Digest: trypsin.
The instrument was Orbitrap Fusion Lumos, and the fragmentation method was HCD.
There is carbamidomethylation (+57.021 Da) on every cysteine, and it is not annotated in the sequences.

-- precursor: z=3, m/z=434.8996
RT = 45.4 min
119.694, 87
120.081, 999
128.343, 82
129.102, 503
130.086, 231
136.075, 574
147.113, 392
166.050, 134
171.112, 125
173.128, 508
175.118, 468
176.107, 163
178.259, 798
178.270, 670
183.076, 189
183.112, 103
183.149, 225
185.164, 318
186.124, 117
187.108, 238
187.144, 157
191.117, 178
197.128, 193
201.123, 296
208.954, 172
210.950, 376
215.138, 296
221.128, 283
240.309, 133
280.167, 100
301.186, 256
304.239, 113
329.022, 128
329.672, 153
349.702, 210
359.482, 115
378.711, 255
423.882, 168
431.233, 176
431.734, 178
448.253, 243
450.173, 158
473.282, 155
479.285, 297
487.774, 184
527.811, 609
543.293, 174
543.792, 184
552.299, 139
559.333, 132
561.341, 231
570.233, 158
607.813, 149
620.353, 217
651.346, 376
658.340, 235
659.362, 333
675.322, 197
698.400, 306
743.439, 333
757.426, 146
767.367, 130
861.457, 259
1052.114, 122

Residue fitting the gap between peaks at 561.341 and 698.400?
The spacing comes out at 137.059. That corresponds to histidine (H), residue mass 137.059.

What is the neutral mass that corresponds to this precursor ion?
M = (m/z − 1.00728) × 3 = 1301.677 Da.

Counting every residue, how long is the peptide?
Length: 11 residues.

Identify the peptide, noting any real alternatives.
AQEIYHLFGPK (prob. 99%)

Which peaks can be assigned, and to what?
120.081 → imm(F)
129.102 → y1-H2O
130.086 → y1-NH3
136.075 → imm(Y)
147.113 → y1
183.076 → b2-NH3
301.186 → y3
349.702 → y6++
431.233 → y7++
431.734 → y7++ isotope
448.253 → y4
487.774 → y8++
543.293 → y9-H2O++
543.792 → y9-NH3++
552.299 → y9++
561.341 → y5
607.813 → y10-NH3++
698.400 → y6
861.457 → y7

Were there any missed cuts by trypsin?
Count: 0.